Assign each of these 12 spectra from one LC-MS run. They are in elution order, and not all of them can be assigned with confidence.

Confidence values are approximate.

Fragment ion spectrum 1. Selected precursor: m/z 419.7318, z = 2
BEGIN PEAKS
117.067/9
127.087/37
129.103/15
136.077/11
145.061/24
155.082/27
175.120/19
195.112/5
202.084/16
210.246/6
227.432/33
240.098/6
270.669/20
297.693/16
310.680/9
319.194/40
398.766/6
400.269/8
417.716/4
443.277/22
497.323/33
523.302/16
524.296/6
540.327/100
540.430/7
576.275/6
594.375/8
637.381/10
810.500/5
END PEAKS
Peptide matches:
1. SGGPPPK[+43.0058]R	85%
Modifications: carbamylation on K7 | Explained intensity: 68% | From protein: RNA-binding motif protein, X chromosome (RBMX, P38159) | Protein positions: 157-164 | Measured neutral mass: 837.449 Da
Peak labels: 117.07: a2, 127.09: int(GP-CO), 145.06: b2, 155.08: int(GP), 175.12: y1, 195.11: int(PP), 202.08: b3, 270.67: y4²⁺, 310.68: y5-NH3²⁺, 319.19: y5²⁺, 443.28: y3, 523.30: y4-NH3, 540.33: y4, 637.38: y5

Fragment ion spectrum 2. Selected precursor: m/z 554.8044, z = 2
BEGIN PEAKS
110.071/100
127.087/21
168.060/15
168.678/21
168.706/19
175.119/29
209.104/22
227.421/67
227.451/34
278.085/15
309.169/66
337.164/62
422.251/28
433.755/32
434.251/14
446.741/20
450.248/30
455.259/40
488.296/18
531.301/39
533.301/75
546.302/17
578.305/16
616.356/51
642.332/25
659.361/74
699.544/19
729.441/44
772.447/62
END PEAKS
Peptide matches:
1. AGAHLQGGAK[+43.0058]R	85%
Modifications: carbamylation on K10 | Explained intensity: 57% | From protein: Glyceraldehyde-3-phosphate dehydrogenase (GAPDH, P04406) | Protein positions: 108-118 | Measured neutral mass: 1107.594 Da
Peak labels: 110.07: imm(H), 175.12: y1, 209.10: int(AH), 309.17: a4, 337.16: b4, 422.25: a5, 446.74: y8-NH3²⁺, 450.25: b5, 455.26: y8²⁺, 531.30: y5, 578.31: b6, 642.33: y6-NH3, 659.36: y6, 772.45: y7

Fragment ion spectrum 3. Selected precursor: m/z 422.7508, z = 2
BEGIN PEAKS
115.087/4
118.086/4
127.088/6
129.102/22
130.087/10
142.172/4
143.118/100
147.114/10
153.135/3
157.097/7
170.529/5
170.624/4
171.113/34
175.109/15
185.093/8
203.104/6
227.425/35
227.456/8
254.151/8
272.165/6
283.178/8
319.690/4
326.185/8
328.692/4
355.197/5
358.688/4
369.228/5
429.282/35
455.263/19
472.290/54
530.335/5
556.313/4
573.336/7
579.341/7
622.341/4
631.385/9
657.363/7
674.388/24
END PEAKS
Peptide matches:
1. AVTTPGK[+43.0058]K	85%
Modifications: carbamylation on K7 | Explained intensity: 69% | From protein: Nucleolin (NCL, P19338) | Protein positions: 103-110 | Measured neutral mass: 843.487 Da
Peak labels: 129.10: y1-H2O, 130.09: y1-NH3, 143.12: a2, 147.11: y1, 171.11: b2, 175.11: int(TT-CO), 185.09: int(TT-H2O), 203.10: int(TT), 254.15: b3-H2O, 272.17: b3, 326.19: int(PGK[+43.0058]), 328.69: y6-H2O²⁺, 355.20: b4-H2O, 455.26: y4-NH3, 472.29: y4, 556.31: y5-NH3, 573.34: y5, 657.36: y6-NH3, 674.39: y6

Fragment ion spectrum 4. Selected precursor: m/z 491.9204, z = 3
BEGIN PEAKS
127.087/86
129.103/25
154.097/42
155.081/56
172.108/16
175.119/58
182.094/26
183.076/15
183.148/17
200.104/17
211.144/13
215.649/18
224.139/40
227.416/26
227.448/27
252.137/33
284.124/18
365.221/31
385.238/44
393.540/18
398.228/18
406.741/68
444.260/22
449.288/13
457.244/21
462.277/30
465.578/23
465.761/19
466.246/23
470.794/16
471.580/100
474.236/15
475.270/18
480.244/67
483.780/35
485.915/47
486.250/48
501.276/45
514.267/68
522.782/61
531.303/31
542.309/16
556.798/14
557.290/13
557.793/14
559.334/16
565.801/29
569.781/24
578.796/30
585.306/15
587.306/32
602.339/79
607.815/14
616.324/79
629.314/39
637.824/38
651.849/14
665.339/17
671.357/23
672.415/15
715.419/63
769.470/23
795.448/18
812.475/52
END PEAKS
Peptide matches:
1. QATENAK[+43.0058]EEVRR	90%
Modifications: carbamylation on K7 | Explained intensity: 30% | From protein: Elongation factor 1-gamma (EEF1G, P26641) | Protein positions: 126-137 | Measured neutral mass: 1472.739 Da
Peak labels: 172.11: a2, 175.12: y1, 182.09: b2-H2O, 183.08: b2-NH3, 200.10: b2, 215.65: y3²⁺, 284.12: b3-NH3, 457.24: y7-NH3²⁺, 465.76: y7²⁺, 485.92: precursor-H2O³⁺, 486.25: precursor-NH3³⁺, 514.27: y8-NH3²⁺, 522.78: y8²⁺, 542.31: y4-NH3, 559.33: y4, 578.80: y9-NH3²⁺, 587.31: y9²⁺, 629.31: y10-NH3²⁺, 637.82: y10²⁺, 671.36: y5-NH3

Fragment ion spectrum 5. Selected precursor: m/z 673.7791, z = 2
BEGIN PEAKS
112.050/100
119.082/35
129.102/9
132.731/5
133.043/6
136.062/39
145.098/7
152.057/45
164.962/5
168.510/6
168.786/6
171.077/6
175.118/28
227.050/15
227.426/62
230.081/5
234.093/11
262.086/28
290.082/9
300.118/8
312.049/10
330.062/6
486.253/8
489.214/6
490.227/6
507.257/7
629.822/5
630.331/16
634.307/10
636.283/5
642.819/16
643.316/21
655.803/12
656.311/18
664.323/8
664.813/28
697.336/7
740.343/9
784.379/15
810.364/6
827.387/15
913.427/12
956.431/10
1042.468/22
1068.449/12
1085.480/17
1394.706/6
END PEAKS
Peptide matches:
1. TC[+57.0215]EESSFC[+57.0215]K[+43.0058]R	80%
Measured neutral mass: 1345.544 Da
Peak labels: 133.04: imm(C(cam)), 175.12: y1, 234.09: a2, 262.09: b2, 489.21: y3-NH3, 636.28: y4-NH3, 740.34: y5, 810.36: y6-NH3, 827.39: y6, 956.43: y7, 1068.45: y8-NH3, 1085.48: y8

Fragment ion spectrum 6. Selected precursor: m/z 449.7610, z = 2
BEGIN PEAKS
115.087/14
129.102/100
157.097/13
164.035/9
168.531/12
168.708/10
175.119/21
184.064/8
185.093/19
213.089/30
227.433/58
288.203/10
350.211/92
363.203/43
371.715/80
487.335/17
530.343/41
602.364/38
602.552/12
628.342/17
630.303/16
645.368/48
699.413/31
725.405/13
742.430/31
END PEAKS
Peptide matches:
1. GVPDAK[+43.0058]IR	85%
Modifications: carbamylation on K6 | Explained intensity: 54% | Measured neutral mass: 897.507 Da
Peak labels: 129.10: a2, 157.10: b2, 175.12: y1, 185.09: int(PD-CO), 213.09: int(PD), 288.20: y2, 363.20: y6-NH3²⁺, 371.72: y6²⁺, 530.34: y4, 628.34: y5-NH3, 645.37: y5

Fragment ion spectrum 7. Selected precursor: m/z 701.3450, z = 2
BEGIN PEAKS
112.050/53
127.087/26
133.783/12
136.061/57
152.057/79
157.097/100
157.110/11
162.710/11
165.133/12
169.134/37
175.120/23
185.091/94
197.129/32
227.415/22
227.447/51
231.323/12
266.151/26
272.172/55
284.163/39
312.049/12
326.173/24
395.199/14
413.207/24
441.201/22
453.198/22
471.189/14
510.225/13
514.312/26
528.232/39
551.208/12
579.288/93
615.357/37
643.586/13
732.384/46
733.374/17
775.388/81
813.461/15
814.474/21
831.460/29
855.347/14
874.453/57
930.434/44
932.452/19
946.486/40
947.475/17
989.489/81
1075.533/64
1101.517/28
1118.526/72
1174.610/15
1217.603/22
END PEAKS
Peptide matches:
1. SPVEDVC[+57.0215]TAK[+43.0058]PR	90%
Modifications: carbamidomethylation on C7 and carbamylation on K10 | Explained intensity: 53% | From protein: Antithrombin-III (SERPINC1, P41361) | Protein positions: 35-46 | Measured neutral mass: 1400.675 Da
Peak labels: 157.10: a2, 157.11: y1-H2O, 169.13: int(PV-CO), 175.12: y1, 185.09: b2, 197.13: int(PV), 266.15: b3-H2O, 272.17: y2, 284.16: b3, 326.17: int(PVE), 395.20: b4-H2O, 413.21: b4, 441.20: int(PVED), 510.23: b5-H2O, 514.31: y4, 528.23: b5, 615.36: y5, 775.39: y6, 874.45: y7, 989.49: y8, 1101.52: y9-NH3, 1118.53: y9, 1217.60: y10

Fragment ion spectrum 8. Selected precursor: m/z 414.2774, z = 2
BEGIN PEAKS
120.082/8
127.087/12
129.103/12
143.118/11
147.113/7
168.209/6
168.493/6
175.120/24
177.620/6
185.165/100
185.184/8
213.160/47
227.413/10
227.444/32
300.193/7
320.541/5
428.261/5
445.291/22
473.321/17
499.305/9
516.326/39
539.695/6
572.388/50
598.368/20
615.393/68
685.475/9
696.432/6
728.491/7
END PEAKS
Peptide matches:
1. VLVAVK[+43.0058]R	90%
Modifications: carbamylation on K6 | Explained intensity: 61% | From protein: Electron transfer flavoprotein subunit beta (ETFB, P38117) | Protein positions: 6-12 | Measured neutral mass: 826.540 Da
Peak labels: 175.12: y1, 185.17: a2, 213.16: b2, 428.26: y3-NH3, 445.29: y3, 499.31: y4-NH3, 516.33: y4, 598.37: y5-NH3, 615.39: y5, 728.49: y6

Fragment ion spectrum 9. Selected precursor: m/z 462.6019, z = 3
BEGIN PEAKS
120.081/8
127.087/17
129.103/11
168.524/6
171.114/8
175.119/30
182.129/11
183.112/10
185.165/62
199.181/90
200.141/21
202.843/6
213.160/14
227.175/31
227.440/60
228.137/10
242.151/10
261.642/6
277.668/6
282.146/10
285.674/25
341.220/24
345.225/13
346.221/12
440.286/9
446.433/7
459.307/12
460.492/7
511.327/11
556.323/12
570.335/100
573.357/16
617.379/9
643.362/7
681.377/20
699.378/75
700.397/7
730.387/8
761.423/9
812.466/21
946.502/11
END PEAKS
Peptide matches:
1. VIQVAAGSSNLK[+43.0058]R	90%
Modifications: carbamylation on K12 | Explained intensity: 28% | From protein: Aldehyde dehydrogenase, mitochondrial (ALDH2, P05091) | Protein positions: 269-281 | Measured neutral mass: 1384.784 Da
Peak labels: 175.12: y1, 185.17: a2, 213.16: b2, 242.15: int(VAA), 341.22: b3, 346.22: y2, 440.29: b4, 459.31: y3, 511.33: b5, 556.32: y4-NH3, 573.36: y4, 643.36: y5-NH3, 730.39: y6-NH3, 946.50: y9

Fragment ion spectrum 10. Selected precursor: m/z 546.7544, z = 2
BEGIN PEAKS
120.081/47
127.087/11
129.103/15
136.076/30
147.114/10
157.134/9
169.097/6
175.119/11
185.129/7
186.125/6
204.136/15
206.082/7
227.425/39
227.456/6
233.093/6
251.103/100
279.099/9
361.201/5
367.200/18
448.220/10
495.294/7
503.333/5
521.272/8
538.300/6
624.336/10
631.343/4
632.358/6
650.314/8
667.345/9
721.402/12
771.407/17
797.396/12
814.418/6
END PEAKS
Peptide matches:
1. DYFEK[+43.0058]YGK	90%
Modifications: carbamylation on K5 | Explained intensity: 65% | From protein: Heterogeneous nuclear ribonucleoprotein A3 (HNRNPA3, P51991) | Protein positions: 144-151 | Measured neutral mass: 1091.494 Da
Peak labels: 120.08: imm(F), 129.10: y1-H2O, 136.08: imm(Y), 147.11: y1, 186.13: y2-H2O, 204.14: y2, 251.10: a2, 279.10: b2, 367.20: y3, 448.22: int(FEK[+43.0058]), 521.27: y4-NH3, 538.30: y4, 650.31: y5-NH3, 667.35: y5, 797.40: y6-NH3, 814.42: y6

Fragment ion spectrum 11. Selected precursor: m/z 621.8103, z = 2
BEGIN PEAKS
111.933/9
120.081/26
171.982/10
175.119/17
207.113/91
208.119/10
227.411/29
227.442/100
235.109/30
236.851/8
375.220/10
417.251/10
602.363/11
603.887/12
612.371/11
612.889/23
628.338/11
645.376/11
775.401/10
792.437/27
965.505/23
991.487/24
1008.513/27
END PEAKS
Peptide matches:
1. SFSEFGK[+43.0058]LER	85%
Modifications: carbamylation on K7 | Explained intensity: 54% | From protein: Heterogeneous nuclear ribonucleoprotein R (HNRNPR, O43390) | Protein positions: 360-369 | Measured neutral mass: 1241.606 Da
Peak labels: 120.08: imm(F), 175.12: y1, 207.11: a2, 208.12: a2 13C, 235.11: b2, 417.25: y3, 628.34: y5-NH3, 645.38: y5, 775.40: y6-NH3, 792.44: y6, 991.49: y8-NH3, 1008.51: y8

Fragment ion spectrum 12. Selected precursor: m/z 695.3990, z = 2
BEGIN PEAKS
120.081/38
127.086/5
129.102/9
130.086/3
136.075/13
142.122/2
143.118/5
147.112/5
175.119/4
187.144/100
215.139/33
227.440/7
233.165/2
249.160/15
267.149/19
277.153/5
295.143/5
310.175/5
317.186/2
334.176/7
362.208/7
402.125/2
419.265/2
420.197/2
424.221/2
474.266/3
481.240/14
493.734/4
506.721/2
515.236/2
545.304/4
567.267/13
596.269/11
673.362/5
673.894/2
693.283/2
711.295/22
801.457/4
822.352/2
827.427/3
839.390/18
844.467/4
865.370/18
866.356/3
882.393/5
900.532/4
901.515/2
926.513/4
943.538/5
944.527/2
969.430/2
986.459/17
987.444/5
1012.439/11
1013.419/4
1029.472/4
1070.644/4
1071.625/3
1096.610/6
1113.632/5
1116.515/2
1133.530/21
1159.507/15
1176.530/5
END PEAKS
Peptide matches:
1. YIGIVK[+43.0058]QAGLER	40%
Measured neutral mass: 1388.783 Da
Peak labels: 136.08: imm(Y), 175.12: y1, 249.16: a2, 277.15: b2, 334.18: b3, 474.27: y4, 545.30: y5, 673.36: y6, 827.43: y7-NH3, 844.47: y7, 926.51: y8-NH3, 943.54: y8, 1096.61: y10-NH3, 1113.63: y10

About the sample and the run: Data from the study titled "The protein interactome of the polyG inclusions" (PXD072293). organism=Homo sapiens. HEK293T nuclei treated with DNase/RNase, washed with 2 M NaCl and 4% sarcosyl, ultracentrifuged to an insoluble inclusion fraction; trypsin digestion; label-free LC-MS/MS. The protease here was trypsin. Tandem mass spectra were obtained on timsTOF Pro by means of HCD fragmentation.